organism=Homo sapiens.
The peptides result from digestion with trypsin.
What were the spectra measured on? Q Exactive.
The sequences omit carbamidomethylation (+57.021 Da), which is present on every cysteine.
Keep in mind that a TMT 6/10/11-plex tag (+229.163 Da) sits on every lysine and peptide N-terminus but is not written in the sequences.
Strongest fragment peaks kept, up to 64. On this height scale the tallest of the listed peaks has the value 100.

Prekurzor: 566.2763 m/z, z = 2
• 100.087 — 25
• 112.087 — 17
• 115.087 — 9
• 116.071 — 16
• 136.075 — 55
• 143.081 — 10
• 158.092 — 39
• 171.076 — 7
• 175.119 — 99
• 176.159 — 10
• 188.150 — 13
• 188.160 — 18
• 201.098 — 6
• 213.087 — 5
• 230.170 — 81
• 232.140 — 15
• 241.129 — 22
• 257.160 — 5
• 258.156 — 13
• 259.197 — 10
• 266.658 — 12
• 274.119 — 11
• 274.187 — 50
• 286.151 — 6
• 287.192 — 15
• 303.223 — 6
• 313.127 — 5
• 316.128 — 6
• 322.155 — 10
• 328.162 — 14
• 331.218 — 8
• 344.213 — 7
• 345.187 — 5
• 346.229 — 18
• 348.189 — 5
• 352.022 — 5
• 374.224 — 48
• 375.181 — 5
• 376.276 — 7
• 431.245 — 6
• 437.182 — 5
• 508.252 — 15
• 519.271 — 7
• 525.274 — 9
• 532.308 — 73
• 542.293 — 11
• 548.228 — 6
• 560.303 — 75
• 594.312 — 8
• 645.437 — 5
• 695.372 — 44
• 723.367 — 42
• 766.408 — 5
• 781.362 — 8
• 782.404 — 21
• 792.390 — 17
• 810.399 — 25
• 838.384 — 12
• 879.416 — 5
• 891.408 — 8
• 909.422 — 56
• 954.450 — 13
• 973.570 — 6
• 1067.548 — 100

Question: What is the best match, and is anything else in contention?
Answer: GSWYSM[Oxidation]R, very high, 98%

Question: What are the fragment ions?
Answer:
* 112.087 = immonium R-NH3
* 136.075 = immonium Y
* 158.092 = y1-NH3
* 175.119 = y1
* 230.170 = tag ion
* 258.156 = y2-CH4SO
* 259.197 = a1
* 274.119 = internal SW
* 287.192 = b1
* 322.155 = y2
* 345.187 = y3-CH4SO
* 346.229 = a2
* 374.224 = b2
* 437.182 = internal SWY
* 508.252 = y4-CH4SO
* 532.308 = a3
* 542.293 = b3-H2O
* 560.303 = b3
* 695.372 = a4
* 723.367 = b4
* 781.362 = y6-CH4SO
* 782.404 = a5
* 792.390 = b5-H2O
* 810.399 = b5

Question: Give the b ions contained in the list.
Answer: b1, b2, b3, b4 and b5.

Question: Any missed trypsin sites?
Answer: No missed cleavages.

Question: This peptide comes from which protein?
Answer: Fibrinogen beta chain (FGB, P02675), residues 472 to 478.